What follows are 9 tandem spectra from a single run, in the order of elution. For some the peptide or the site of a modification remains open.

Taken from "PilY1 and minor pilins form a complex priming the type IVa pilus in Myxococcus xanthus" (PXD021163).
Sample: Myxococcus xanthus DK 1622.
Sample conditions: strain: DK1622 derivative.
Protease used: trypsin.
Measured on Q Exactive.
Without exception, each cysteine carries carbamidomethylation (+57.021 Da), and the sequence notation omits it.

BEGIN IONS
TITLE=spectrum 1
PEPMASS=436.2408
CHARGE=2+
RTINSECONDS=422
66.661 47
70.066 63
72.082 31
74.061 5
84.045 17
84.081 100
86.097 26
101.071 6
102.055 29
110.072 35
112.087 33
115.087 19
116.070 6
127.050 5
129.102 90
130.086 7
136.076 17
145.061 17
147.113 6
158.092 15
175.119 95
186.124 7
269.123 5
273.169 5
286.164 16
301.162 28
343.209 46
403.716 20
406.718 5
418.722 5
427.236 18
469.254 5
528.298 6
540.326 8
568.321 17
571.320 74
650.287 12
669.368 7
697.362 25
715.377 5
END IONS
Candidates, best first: none found

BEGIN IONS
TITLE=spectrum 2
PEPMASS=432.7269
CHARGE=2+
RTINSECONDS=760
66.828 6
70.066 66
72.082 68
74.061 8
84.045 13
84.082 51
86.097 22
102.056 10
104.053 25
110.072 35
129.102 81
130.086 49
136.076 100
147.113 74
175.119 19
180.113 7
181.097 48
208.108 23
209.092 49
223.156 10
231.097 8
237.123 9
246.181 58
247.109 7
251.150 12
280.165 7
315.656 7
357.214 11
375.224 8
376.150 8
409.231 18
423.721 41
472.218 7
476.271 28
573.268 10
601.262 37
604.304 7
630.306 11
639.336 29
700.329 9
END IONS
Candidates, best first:
1) QPYTEVK (prob. 0.90)
Precursor error: +0.4 ppm | Matched intensity: 76%
Assigned peaks: 70.066 P immonium, 72.082 V immonium, 74.061 T immonium, 84.045 E-H2O immonium, 84.082 K-NH3 immonium, 102.056 E immonium, 129.102 y1-H2O, 130.086 y1-NH3, 136.076 Y immonium, 147.113 y1, 208.108 b2-H2O, 209.092 b2-NH3, 231.097 int. TE, 246.181 y2, 357.214 y3-H2O, 375.224 y3, 423.721 precursor-H2O++, 472.218 b4-H2O, 476.271 y4, 601.262 b5-H2O, 639.336 y5, 700.329 b6-H2O

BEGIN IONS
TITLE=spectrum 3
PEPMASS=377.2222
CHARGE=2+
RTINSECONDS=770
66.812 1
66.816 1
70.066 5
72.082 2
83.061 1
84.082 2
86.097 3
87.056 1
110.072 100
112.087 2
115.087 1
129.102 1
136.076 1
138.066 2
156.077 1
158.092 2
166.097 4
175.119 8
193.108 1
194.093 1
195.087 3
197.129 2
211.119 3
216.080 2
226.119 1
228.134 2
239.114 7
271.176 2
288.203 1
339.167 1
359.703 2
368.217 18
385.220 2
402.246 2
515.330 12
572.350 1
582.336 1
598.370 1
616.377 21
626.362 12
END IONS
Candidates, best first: not identified

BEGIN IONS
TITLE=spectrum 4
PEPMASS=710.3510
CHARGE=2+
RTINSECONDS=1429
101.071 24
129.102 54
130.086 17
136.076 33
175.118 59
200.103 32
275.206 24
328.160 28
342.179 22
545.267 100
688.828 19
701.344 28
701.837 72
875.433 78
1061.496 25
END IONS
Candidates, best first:
1) RTATDWTSAAPSR (prob. 0.85)
Precursor error: -2.0 ppm | Matched intensity: 62% | From protein: WD domain G-beta repeat/PBS lyase HEAT-like repeat protein (MXAN_0142, Q1DFZ8)
Assigned peaks: 175.118 y1, 342.179 y3-NH3, 545.267 b5, 701.344 precursor-H2O++, 701.837 precursor-NH3++, 875.433 y8, 1061.496 b10

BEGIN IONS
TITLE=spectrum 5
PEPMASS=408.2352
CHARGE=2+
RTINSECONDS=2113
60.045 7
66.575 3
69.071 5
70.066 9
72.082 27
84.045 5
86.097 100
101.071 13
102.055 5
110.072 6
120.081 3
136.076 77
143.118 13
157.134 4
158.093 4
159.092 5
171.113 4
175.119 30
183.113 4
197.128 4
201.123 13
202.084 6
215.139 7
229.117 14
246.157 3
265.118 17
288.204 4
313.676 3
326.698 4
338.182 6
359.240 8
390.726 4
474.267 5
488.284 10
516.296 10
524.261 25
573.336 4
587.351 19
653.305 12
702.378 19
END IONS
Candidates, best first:
1) LDVEALR (prob. 0.65)
2) IDVEIAR (prob. 0.30)
More than one sequence is compatible with the scan.
Assigned peaks (first sequence): 72.082 V immonium, 84.045 E-H2O immonium, 86.097 L/I immonium, 102.055 E immonium, 158.093 y1-NH3, 175.119 y1, 201.123 a2, 229.117 b2, 288.204 y2, 359.240 y3, 488.284 y4, 587.351 y5, 702.378 y6

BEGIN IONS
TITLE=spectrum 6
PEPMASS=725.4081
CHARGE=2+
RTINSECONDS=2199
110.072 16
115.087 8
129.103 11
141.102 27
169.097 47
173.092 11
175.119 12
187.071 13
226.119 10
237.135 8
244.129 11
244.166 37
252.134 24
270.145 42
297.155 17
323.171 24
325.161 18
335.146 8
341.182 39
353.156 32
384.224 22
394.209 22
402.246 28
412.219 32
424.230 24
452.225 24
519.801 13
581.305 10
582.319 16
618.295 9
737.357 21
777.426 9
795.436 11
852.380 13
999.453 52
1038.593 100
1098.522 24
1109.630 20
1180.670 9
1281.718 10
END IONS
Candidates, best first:
1) PATAAPAQQGVTLPK (prob. 0.90)
Precursor error: +2.0 ppm | Matched intensity: 63%
Assigned peaks: 129.103 y1-H2O, 141.102 a2, 169.097 b2, 173.092 int. AT, 226.119 int. ATA-H2O, 244.129 int. ATA, 244.166 y2, 252.134 b3-H2O, 270.145 b3, 297.155 int. PAQ, 323.171 b4-H2O, 341.182 b4, 384.224 a5, 394.209 b5-H2O, 412.219 b5, 519.801 y10++, 581.305 int. PAQQGV, 582.319 y12-NH3++, 1038.593 y10, 1109.630 y11, 1180.670 y12, 1281.718 y13

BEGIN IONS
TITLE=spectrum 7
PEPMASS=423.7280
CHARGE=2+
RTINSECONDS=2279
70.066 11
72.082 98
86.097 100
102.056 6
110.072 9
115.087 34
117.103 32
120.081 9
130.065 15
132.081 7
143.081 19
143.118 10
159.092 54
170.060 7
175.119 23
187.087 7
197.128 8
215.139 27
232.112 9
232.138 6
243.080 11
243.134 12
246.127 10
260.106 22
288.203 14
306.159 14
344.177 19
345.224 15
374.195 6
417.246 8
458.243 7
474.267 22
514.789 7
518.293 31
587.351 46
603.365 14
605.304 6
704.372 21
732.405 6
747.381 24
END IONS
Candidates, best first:
1) VCLELGR (prob. 0.98)
Precursor error: -1.7 ppm | Matched intensity: 52% | From protein: Adventurous gliding motility protein AgmK (agmK, Q1D2V1)
Assigned peaks: 72.082 V immonium, 86.097 L/I immonium, 102.056 E immonium, 175.119 y1, 215.139 int. LE-CO, 232.112 a2, 232.138 y2, 243.134 int. LE, 260.106 b2, 345.224 y3, 374.195 y6++, 474.267 y4, 587.351 y5, 747.381 y6

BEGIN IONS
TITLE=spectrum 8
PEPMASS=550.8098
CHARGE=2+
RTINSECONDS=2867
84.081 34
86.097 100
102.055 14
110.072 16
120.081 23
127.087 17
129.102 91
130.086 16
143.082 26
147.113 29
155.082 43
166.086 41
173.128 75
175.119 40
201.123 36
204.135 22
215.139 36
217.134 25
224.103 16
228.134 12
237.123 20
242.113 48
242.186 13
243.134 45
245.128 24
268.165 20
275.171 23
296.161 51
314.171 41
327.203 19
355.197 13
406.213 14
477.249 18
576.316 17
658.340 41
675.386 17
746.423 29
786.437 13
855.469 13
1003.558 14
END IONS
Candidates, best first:
1) PGSIAVVAMAGK (prob. 0.90)
Precursor error: -0.8 ppm | Matched intensity: 48%
Assigned peaks: 84.081 K-NH3 immonium, 86.097 L/I immonium, 127.087 a2, 129.102 y1-H2O, 130.086 y1-NH3, 147.113 y1, 155.082 b2, 204.135 y2, 224.103 b3-H2O, 242.113 b3, 275.171 y3, 327.203 a4, 355.197 b4, 406.213 y4, 477.249 y5, 576.316 y6, 675.386 y7, 746.423 y8, 1003.558 y11

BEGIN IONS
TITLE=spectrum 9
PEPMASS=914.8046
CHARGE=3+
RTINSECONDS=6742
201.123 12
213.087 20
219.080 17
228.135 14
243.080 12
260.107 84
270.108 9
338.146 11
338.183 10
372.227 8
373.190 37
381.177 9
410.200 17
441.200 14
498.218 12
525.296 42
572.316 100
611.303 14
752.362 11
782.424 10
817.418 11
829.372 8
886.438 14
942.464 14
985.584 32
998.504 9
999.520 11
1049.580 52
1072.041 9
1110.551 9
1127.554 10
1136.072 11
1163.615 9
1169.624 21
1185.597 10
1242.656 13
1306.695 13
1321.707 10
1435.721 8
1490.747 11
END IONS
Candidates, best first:
1) MQLVQFNWFLEHGLLQADPQTAR (prob. 0.90)
Precursor error: +6.3 ppm | Matched intensity: 51% | From protein: Conserved domain protein (MXAN_2850, Q1D8G2)
Assigned peaks: 213.087 int. DP, 228.135 int. VQ, 243.080 b2-NH3, 260.107 b2, 373.190 b3, 572.316 y5, 886.438 y8, 998.504 y17++, 999.520 y9, 1072.041 y18++, 1127.554 y19-NH3++, 1136.072 y19++, 1169.624 y11, 1185.597 y20++, 1306.695 y12, 1435.721 y13